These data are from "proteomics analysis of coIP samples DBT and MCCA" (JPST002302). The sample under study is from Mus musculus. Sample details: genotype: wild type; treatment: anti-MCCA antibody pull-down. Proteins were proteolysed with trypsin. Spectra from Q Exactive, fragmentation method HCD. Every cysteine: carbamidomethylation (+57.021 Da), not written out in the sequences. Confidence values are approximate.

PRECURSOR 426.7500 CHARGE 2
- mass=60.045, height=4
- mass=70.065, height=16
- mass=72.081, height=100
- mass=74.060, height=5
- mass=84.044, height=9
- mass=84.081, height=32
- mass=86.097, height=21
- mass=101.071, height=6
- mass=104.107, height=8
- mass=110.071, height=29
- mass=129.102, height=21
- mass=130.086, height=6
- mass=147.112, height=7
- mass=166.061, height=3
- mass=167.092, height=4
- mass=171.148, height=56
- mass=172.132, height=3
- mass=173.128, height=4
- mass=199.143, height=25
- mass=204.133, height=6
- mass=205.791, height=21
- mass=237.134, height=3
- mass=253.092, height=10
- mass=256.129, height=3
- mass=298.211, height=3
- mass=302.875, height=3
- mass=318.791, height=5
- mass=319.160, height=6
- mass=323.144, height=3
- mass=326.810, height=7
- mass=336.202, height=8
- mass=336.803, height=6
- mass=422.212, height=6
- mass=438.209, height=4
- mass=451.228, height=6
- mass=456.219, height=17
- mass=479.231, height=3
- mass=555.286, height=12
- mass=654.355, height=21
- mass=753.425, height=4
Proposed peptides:
1. VVVVHDGK, probability 0.99
Elemental formula: C38H65N11O11
Precursor error: -1.2 ppm
Bonds covered: 7 of 7
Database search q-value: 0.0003
From protein: E3 ubiquitin-protein ligase NHLRC1 (Nhlrc1, Q8BR37)
Neutral mass: 851.485 Da
Stretches of unproven order: none
Peaks accounted for:
immonium V: 72.081
immonium K-NH3: 84.081
immonium H: 110.071
y1-H2O: 129.102
y1-NH3: 130.086
y1: 147.112
a2: 171.148
b2: 199.143
y2: 204.133
VH internal: 237.134
HD internal: 253.092
b3: 298.211
y3: 319.160
VVH internal: 336.202
y4-H2O: 438.209
VVHD internal: 451.228
y4: 456.219
y5: 555.286
y6: 654.355
y7: 753.425